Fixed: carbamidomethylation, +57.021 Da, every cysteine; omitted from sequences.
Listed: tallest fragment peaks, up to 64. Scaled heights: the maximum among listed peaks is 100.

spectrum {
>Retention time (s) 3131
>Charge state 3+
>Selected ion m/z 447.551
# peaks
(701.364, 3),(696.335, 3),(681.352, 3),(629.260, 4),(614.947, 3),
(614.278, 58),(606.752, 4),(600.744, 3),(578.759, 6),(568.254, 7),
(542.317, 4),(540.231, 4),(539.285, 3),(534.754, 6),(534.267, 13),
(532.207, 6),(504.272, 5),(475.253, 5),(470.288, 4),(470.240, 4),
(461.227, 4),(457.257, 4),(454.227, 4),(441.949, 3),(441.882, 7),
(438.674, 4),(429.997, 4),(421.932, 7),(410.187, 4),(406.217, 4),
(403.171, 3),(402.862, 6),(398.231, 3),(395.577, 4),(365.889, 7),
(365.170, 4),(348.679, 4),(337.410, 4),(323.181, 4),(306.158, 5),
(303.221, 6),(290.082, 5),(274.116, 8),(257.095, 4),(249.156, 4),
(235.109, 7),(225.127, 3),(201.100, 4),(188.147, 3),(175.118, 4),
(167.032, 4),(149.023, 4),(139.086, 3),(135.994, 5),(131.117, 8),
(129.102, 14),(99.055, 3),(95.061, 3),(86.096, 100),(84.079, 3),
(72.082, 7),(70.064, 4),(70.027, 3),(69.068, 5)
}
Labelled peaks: 175.118 -> y1, 306.158 -> y2, 568.254 -> y4, 348.679 -> y5++, 534.267 -> y8++, 614.278 -> y9++, 403.171 -> b3, 532.207 -> b4, 461.227 -> y7-NH3++, 441.882 -> parent-NH3+++, 290.082 -> int CE, 86.096 -> L/I immonium
Peptide call: ICEELKDFMR (0.99)
Theoretical neutral mass: 1339.6264 Da | Explained intensity: 48% | From protein: dihydropyrimidine dehydrogenase (NADP(+)) (L484_019329, W9RAZ6) | Position in protein: 351-360

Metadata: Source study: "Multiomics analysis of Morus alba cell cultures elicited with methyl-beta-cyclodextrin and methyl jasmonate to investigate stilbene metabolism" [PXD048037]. Species sampled: Morus alba. Sample details: material: suspension culture cells; extract: total protein, phenol extraction, tryptic digest; time: 72 h. Cleavage enzyme: trypsin. Fragment spectra were generated by CID and measured on 6550 iFunnel Q-TOF LC/MS.